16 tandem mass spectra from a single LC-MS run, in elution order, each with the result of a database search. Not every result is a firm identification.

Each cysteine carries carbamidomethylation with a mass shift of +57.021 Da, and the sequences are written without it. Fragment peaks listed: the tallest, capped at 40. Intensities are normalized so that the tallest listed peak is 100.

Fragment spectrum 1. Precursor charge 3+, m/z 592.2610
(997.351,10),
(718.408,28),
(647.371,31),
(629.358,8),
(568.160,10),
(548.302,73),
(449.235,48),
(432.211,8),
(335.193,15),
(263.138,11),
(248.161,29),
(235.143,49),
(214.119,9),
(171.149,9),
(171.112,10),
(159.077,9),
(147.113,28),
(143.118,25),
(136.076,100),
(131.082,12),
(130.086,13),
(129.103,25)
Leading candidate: no confident match

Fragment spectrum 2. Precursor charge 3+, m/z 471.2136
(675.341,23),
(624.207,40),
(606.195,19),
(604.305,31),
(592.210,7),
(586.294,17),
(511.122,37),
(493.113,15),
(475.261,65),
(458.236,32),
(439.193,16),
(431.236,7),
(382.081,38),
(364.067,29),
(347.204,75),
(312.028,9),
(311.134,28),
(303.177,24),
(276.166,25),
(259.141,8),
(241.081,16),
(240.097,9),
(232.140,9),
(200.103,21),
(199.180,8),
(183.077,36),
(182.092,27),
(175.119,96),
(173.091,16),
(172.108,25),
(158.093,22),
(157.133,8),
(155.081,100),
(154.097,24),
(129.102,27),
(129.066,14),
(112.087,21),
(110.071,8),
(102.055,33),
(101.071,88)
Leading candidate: unknown

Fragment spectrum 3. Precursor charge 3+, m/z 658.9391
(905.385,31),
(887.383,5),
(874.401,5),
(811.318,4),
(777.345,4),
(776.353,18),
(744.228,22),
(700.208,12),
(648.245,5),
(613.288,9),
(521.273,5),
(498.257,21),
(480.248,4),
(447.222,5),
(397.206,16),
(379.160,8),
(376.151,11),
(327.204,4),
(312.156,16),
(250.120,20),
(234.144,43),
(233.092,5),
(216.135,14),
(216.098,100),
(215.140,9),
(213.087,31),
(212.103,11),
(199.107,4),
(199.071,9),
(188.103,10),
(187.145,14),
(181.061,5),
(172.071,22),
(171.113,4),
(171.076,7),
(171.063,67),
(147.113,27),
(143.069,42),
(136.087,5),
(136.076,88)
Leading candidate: unidentified

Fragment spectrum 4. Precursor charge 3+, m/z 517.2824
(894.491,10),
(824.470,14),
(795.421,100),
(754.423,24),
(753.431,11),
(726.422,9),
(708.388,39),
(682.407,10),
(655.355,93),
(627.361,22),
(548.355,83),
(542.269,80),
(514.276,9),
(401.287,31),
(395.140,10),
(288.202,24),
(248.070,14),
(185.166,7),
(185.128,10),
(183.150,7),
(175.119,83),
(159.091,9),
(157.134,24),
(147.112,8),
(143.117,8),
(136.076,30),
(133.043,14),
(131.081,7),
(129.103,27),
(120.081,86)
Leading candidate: AQRGELVSCFLLR as its M+1 isotope
Estimated confidence: strong, 90%
Elemental formula: C67H113N21O19S
Monoisotopic mass: 1547.8242 Da
Marked peaks:
(894.491,10) "y7",
(824.470,14) "?",
(795.421,100) "y6",
(754.423,24) "b7",
(753.431,11) "?",
(726.422,9) "?",
(708.388,39) "y5",
(682.407,10) "?",
(655.355,93) "b6",
(627.361,22) "a6",
(548.355,83) "y4",
(542.269,80) "b5",
(514.276,9) "a5",
(401.287,31) "y3",
(395.140,10) "int. SCF",
(288.202,24) "y2",
(248.070,14) "int. SC",
(185.166,7) "?",
(185.128,10) "?",
(183.150,7) "?",
(175.119,83) "y1",
(159.091,9) "?",
(157.134,24) "?",
(147.112,8) "?",
(143.117,8) "?",
(136.076,30) "?",
(133.043,14) "Imm-C(cam)",
(131.081,7) "?",
(129.103,27) "?",
(120.081,86) "Imm-F"

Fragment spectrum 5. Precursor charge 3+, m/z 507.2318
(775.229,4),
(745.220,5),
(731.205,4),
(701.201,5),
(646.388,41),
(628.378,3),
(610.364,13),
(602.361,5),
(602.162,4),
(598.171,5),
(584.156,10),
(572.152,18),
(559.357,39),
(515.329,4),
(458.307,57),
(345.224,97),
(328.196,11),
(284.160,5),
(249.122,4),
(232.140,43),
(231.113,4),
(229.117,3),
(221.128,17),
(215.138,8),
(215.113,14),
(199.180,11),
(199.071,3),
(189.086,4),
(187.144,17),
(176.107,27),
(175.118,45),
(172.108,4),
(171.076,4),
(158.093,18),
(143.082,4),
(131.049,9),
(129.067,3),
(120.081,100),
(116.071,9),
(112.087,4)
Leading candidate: no peptide assigned

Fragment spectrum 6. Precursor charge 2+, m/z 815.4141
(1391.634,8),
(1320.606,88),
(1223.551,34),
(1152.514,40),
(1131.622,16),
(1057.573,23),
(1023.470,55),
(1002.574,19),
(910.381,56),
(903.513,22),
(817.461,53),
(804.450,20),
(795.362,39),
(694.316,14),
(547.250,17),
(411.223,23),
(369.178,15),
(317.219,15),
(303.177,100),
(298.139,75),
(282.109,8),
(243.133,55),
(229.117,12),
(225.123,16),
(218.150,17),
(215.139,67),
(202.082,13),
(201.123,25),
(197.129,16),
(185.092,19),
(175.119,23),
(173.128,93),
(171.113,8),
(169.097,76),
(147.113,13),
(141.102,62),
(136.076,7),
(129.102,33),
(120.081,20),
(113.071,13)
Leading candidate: none found

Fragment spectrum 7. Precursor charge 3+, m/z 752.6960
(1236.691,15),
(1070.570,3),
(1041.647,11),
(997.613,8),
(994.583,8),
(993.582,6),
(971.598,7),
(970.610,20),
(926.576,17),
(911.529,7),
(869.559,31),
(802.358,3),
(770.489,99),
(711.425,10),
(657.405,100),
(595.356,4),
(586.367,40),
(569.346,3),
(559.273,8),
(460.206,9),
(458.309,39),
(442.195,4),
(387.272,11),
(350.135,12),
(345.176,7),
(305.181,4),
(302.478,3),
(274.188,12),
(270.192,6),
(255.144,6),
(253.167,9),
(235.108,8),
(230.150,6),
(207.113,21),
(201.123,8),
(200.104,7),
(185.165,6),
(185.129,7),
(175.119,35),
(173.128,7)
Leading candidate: not identified

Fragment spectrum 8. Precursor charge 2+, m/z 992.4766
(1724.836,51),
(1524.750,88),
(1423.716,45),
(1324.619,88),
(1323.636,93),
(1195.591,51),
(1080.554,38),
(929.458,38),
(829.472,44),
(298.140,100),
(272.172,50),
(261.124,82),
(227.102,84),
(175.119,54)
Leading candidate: YPEATVEDSYAIQGVWR
Estimated confidence: strong, 90%
Elemental formula: C90H130N22O29
Monoisotopic mass: 1982.9374 Da
Precursor error: +0.6 ppm
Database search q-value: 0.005
Marked peaks:
(1724.836,51) "?",
(1524.750,88) "?",
(1423.716,45) "?",
(1324.619,88) "?",
(1323.636,93) "y11",
(1195.591,51) "?",
(1080.554,38) "?",
(929.458,38) "?",
(829.472,44) "y7",
(298.140,100) "int. PEA",
(272.172,50) "?",
(261.124,82) "b2",
(227.102,84) "?",
(175.119,54) "y1"

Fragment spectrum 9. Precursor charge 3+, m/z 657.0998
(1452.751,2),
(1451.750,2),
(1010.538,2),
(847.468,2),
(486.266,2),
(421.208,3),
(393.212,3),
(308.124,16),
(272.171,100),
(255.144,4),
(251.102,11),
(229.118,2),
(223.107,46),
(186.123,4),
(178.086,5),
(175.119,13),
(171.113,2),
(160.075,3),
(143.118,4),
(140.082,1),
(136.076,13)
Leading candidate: none found

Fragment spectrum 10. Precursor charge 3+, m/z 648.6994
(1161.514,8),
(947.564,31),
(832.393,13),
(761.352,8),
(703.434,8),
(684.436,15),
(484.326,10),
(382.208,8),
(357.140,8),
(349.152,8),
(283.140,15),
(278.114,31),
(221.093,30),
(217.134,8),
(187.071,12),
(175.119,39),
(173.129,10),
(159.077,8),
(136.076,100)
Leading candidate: none found

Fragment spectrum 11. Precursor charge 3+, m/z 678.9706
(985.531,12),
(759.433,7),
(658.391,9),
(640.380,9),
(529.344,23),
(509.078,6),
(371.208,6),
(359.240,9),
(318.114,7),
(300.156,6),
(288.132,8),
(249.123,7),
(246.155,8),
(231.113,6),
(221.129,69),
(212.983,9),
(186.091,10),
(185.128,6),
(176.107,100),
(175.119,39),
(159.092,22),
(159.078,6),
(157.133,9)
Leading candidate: no reliable match

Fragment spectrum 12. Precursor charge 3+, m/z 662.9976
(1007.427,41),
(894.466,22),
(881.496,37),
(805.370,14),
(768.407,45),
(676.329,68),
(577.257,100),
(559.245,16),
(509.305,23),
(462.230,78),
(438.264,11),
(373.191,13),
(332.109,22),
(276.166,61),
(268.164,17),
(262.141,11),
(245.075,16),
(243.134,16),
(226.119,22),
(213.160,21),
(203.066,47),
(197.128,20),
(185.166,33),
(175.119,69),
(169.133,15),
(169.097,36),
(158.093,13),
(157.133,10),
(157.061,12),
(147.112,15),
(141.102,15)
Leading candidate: no reliable match

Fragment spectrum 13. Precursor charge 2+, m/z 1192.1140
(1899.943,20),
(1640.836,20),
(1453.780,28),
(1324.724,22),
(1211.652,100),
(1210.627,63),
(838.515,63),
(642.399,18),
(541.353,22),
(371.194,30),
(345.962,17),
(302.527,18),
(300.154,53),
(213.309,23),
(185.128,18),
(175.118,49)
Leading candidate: no confident match

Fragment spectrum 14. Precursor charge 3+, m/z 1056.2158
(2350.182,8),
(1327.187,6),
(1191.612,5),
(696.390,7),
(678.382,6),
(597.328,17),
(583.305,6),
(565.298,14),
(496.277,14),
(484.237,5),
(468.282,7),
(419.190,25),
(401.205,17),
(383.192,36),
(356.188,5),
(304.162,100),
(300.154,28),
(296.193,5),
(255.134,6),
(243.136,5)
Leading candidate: unassigned

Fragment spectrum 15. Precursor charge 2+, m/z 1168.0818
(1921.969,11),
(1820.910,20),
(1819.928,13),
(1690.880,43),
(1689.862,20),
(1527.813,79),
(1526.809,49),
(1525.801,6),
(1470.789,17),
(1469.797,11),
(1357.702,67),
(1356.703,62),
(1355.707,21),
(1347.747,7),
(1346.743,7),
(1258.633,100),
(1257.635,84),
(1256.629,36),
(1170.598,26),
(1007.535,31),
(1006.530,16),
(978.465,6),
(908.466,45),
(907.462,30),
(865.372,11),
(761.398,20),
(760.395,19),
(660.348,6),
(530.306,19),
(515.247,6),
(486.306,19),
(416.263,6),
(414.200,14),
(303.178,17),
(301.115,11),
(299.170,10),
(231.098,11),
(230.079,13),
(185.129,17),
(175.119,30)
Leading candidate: unknown
Some peaks fit a peptide that may have been co-isolated: LANDTEYGLVSYVFTENLQR (2+, m/z 1166.58): y1 175.119, b2 185.129, b3 299.170, y2 303.178, b4 414.200, y3 416.263, b5 515.247, y4 530.306, y6 760.395, y7 907.462, y8 1006.530, y10 1256.629, y13 1525.801

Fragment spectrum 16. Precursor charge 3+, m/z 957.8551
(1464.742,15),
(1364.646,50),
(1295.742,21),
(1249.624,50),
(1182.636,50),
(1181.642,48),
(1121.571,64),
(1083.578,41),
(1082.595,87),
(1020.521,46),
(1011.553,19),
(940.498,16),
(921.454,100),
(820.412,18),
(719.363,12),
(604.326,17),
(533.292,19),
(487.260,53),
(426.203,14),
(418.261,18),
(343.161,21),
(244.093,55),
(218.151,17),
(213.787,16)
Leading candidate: no reliable match
Some peaks fit a peptide that may have been co-isolated: AAQGEKIELAAVLLVDGATVTTDADSLAK (3+, m/z 957.52): y2 218.151, y5 533.292, y6 604.326, y9 921.454, b10 1011.553, y10 1020.521, y11 1121.571, y13 1249.624, y14 1364.646

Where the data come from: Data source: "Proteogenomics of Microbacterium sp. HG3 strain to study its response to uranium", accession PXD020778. Material from Microbacterium sp. was analysed. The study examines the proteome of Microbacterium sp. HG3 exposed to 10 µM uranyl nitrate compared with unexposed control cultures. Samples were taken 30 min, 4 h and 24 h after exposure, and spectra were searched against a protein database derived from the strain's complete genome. Proteins were separated by SDS-PAGE, gel bands were excised and digested with trypsin, and peptides were analysed by nanoLC-MS/MS with a 180-min gradient on a Q Exactive HF. The sample: strain: HG3. The peptides come from proteins digested with trypsin. Recorded on Q Exactive HF.